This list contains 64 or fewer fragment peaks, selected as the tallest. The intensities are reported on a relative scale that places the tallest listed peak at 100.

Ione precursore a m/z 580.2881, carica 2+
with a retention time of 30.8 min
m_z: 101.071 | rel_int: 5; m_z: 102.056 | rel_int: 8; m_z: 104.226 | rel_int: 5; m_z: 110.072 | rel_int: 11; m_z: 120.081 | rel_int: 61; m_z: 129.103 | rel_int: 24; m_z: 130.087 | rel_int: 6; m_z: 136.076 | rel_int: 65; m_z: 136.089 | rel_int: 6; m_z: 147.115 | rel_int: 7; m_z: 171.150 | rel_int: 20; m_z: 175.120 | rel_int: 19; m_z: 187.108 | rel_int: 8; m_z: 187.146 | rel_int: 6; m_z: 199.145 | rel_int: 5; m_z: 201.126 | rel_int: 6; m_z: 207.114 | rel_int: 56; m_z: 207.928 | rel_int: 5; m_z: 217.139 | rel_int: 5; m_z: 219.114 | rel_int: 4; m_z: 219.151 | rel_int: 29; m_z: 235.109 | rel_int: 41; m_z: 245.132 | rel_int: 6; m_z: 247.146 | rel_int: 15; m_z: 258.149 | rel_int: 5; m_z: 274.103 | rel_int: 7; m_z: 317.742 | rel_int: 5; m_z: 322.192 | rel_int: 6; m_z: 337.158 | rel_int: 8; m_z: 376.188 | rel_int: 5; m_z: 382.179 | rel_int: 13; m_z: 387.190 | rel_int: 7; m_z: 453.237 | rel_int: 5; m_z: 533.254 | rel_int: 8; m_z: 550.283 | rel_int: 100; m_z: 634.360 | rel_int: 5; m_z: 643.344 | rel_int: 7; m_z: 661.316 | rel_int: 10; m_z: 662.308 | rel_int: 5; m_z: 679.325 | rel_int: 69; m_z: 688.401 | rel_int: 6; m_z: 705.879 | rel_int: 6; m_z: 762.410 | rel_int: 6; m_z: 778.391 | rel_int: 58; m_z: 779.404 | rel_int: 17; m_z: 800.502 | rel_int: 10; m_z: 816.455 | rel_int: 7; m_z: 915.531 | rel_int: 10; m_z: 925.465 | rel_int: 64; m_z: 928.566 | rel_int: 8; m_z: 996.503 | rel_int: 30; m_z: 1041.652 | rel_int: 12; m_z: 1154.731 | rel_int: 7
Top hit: YAFVEPMFR
How sure: almost certain, 99%
Alternatives: none
Mods: none
Theoretical neutral mass: 1158.5532 Da
Mass error: +7.3 ppm
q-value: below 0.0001
Source protein: ATPase (DEACI_0020, A0A8S0W1J7)
Residues: 355-363
Species: Acididesulfobacillus acetoxydans
Neutral mass: 1158.562 Da
Order taken from the database: none
Identified fragments:
m_z: 101.071 | rel_int: 5 | id: unknown; m_z: 102.056 | rel_int: 8 | id: immonium E; m_z: 104.226 | rel_int: 5 | id: unknown; m_z: 110.072 | rel_int: 11 | id: unknown; m_z: 120.081 | rel_int: 61 | id: immonium F; m_z: 129.103 | rel_int: 24 | id: unknown; m_z: 130.087 | rel_int: 6 | id: unknown; m_z: 136.076 | rel_int: 65 | id: immonium Y; m_z: 136.089 | rel_int: 6 | id: unknown; m_z: 147.115 | rel_int: 7 | id: unknown; m_z: 171.150 | rel_int: 20 | id: unknown; m_z: 175.120 | rel_int: 19 | id: y1; m_z: 187.108 | rel_int: 8 | id: unknown; m_z: 187.146 | rel_int: 6 | id: unknown; m_z: 199.145 | rel_int: 5 | id: unknown; m_z: 201.126 | rel_int: 6 | id: unknown; m_z: 207.114 | rel_int: 56 | id: a2; m_z: 207.928 | rel_int: 5 | id: unknown; m_z: 217.139 | rel_int: 5 | id: unknown; m_z: 219.114 | rel_int: 4 | id: int AF; m_z: 219.151 | rel_int: 29 | id: int FV-CO; m_z: 235.109 | rel_int: 41 | id: b2; m_z: 245.132 | rel_int: 6 | id: unknown; m_z: 247.146 | rel_int: 15 | id: int FV; m_z: 258.149 | rel_int: 5 | id: unknown; m_z: 274.103 | rel_int: 7 | id: unknown; m_z: 317.742 | rel_int: 5 | id: unknown; m_z: 322.192 | rel_int: 6 | id: y2; m_z: 337.158 | rel_int: 8 | id: unknown; m_z: 376.188 | rel_int: 5 | id: int FVE; m_z: 382.179 | rel_int: 13 | id: b3; m_z: 387.190 | rel_int: 7 | id: unknown; m_z: 453.237 | rel_int: 5 | id: y3; m_z: 533.254 | rel_int: 8 | id: y4-NH3; m_z: 550.283 | rel_int: 100 | id: y4; m_z: 634.360 | rel_int: 5 | id: unknown; m_z: 643.344 | rel_int: 7 | id: unknown; m_z: 661.316 | rel_int: 10 | id: y5-H2O; m_z: 662.308 | rel_int: 5 | id: y5-NH3; m_z: 679.325 | rel_int: 69 | id: y5; m_z: 688.401 | rel_int: 6 | id: unknown; m_z: 705.879 | rel_int: 6 | id: unknown; m_z: 762.410 | rel_int: 6 | id: unknown; m_z: 778.391 | rel_int: 58 | id: y6; m_z: 779.404 | rel_int: 17 | id: unknown; m_z: 800.502 | rel_int: 10 | id: unknown; m_z: 816.455 | rel_int: 7 | id: unknown; m_z: 915.531 | rel_int: 10 | id: unknown; m_z: 925.465 | rel_int: 64 | id: y7; m_z: 928.566 | rel_int: 8 | id: unknown; m_z: 996.503 | rel_int: 30 | id: y8; m_z: 1041.652 | rel_int: 12 | id: unknown; m_z: 1154.731 | rel_int: 7 | id: unknown

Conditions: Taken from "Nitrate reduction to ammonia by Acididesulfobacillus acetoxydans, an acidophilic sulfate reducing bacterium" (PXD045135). The sample is from Acididesulfobacillus acetoxydans. Sample conditions: strain: DSM 29876; material: cells; medium: anoxic basal medium with glycerol and yeast extract; time: mid-exponential phase; treatment: nitrate as electron acceptor (20 mM nitrate). The peptides come from proteins digested with trypsin. Run on Orbitrap Exploris 480, fragmented with HCD.